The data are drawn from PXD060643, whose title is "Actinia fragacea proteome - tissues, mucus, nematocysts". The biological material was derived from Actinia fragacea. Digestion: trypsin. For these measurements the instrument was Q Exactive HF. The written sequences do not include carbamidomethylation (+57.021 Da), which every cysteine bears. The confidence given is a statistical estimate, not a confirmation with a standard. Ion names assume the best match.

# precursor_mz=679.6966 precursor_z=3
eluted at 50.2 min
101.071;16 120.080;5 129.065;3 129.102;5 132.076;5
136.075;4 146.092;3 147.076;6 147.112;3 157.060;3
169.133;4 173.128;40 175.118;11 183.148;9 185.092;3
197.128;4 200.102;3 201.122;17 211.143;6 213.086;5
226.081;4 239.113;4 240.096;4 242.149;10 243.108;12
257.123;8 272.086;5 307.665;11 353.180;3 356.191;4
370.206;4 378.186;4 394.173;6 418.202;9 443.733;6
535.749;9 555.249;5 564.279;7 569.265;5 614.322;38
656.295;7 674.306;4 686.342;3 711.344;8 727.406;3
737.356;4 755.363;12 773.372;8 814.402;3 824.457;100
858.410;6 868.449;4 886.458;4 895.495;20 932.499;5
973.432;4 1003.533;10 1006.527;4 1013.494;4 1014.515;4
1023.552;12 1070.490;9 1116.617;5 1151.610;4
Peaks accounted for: y1 +R (175.118) | y4 +AGD (418.202) | y6 +PV (614.322) | y6^2 (307.665) | y7 +L (727.406) | y8 +P (824.457) | y9 +A (895.495) | y10 +Q (1023.552) | y11 +Q (1151.610) | b2 +TV (201.122) | b9 (674.306) | b10 +V (773.372) | b11 +L (886.458) | b12 +Q (1014.515) | y10-17 (1006.527) | b8-18 (569.265) | b9-18 (656.295) | b10-18 (755.363) | b11-18 (868.449) | a2 (173.128) | internal-GA (129.065) | internal-PV-28 (169.133) | internal-PL-28 (183.148) | internal-PV (197.128) | internal-QA (200.102) | internal-PL (211.143) | internal-LQ (242.149) | internal-QQ (257.123) | internal-LQQ (370.206) | immonium Q (101.071)
Peptide call: TVGGGSGASVLQQAPLPVAGDR 0.99
PTMs: none | Calculated mass: 2036.0651 Da | Precursor error: +1.4 ppm | Cleavages seen: 11 of 21 | From protein: Chymotrypsinogen B-like (LOC116307993, A0A6P8J8U4) | Location: 159-180 | Stretches of unproven order: T1-V2, G3-S9, P17-V18, A19-D21